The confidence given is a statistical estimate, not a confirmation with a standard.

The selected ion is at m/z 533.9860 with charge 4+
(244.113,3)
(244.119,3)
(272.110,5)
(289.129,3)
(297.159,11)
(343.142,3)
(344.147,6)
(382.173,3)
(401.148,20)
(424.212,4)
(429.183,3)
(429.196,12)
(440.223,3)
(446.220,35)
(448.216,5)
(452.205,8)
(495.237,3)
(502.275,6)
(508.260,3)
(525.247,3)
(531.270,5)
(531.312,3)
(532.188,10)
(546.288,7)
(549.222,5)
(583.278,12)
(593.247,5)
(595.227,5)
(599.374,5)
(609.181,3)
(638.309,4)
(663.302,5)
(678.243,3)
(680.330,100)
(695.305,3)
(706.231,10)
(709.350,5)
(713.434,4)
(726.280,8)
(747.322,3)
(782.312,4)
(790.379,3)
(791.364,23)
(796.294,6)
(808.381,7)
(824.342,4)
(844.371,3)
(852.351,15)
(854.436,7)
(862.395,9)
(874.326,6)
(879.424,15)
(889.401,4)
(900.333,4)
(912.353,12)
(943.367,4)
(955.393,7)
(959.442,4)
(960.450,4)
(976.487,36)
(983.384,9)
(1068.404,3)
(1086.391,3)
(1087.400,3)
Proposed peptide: AWGHPC[Propionamide]EMC[Propionamide]PAQPHPC[Propionamide]R (confidence 99%)
Modifications: propionamide on C6, propionamide on C9 and propionamide on C16 | Elemental formula: C90H133N29O24S4 | Error: +8.8 ppm | Intensity explained: 66% | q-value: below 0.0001 | Residues the ladder does not order: A1-H4, P5-E7, P15-R17
Interpreted peaks:
(244.113,3) <none>
(244.119,3) <none>
(272.110,5) <none>
(289.129,3) <none>
(297.159,11) <int PAQ>
(343.142,3) <int C[Propionamide]PA>
(344.147,6) <none>
(382.173,3) <none>
(401.148,20) <int PC[Propionamide]E>
(424.212,4) <a4>
(429.183,3) <none>
(429.196,12) <y3-NH3>
(440.223,3) <y7++>
(446.220,35) <y3>
(448.216,5) <none>
(452.205,8) <b4>
(495.237,3) <none>
(502.275,6) <none>
(508.260,3) <none>
(525.247,3) <none>
(531.270,5) <int PAQPH>
(531.312,3) <none>
(532.188,10) <int PC[Propionamide]EM>
(546.288,7) <none>
(549.222,5) <none>
(583.278,12) <y4>
(593.247,5) <none>
(595.227,5) <none>
(599.374,5) <none>
(609.181,3) <int C[Propionamide]EMC[Propionamide]>
(638.309,4) <none>
(663.302,5) <y5-NH3>
(678.243,3) <none>
(680.330,100) <y5>
(695.305,3) <none>
(706.231,10) <none>
(709.350,5) <none>
(713.434,4) <none>
(726.280,8) <none>
(747.322,3) <none>
(782.312,4) <none>
(790.379,3) <none>
(791.364,23) <y6-NH3>
(796.294,6) <none>
(808.381,7) <y6>
(824.342,4) <none>
(844.371,3) <none>
(852.351,15) <b7>
(854.436,7) <none>
(862.395,9) <y7-NH3>
(874.326,6) <none>
(879.424,15) <y7>
(889.401,4) <none>
(900.333,4) <none>
(912.353,12) <none>
(943.367,4) <none>
(955.393,7) <a8>
(959.442,4) <y8-NH3>
(960.450,4) <y8-NH3 13C>
(976.487,36) <y8>
(983.384,9) <b8>
(1068.404,3) <none>
(1086.391,3) <none>
(1087.400,3) <none>

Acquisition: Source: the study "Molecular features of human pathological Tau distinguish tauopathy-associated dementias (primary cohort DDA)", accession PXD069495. The sample was taken from Homo sapiens. The sample: material: cerebral cortex; clinical group: Alzheimer disease; extract: sarkosyl-insoluble fraction. Digested with trypsin. Instrument | timsTOF Pro.